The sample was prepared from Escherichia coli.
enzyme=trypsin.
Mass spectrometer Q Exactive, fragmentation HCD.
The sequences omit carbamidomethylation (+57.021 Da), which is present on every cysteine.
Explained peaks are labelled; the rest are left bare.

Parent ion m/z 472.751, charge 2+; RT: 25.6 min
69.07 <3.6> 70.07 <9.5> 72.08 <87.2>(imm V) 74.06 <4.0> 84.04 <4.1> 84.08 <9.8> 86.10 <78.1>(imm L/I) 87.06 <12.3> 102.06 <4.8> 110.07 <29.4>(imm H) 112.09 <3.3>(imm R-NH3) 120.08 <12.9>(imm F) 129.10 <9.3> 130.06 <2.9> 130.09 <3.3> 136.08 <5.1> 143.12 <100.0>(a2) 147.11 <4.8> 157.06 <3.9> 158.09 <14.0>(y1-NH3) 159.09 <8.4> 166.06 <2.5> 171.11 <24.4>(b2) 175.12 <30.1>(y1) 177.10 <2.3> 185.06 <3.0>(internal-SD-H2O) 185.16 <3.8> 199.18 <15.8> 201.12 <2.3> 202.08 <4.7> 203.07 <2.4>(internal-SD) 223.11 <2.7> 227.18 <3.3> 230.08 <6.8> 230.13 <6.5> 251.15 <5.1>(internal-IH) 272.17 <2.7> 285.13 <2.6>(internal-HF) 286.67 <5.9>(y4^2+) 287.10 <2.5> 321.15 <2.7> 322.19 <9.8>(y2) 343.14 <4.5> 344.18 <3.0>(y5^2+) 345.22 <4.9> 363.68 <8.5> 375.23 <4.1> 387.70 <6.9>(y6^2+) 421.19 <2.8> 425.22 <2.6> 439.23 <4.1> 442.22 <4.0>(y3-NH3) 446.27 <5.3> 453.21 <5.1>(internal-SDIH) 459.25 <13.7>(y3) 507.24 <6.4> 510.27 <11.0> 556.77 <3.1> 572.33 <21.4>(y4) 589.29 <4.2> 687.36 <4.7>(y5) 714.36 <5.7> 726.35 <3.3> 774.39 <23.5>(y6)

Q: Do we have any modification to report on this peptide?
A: No modification to report.

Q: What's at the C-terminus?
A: R, arginine.

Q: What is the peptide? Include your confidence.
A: AVSDIHFR (secure, 99%)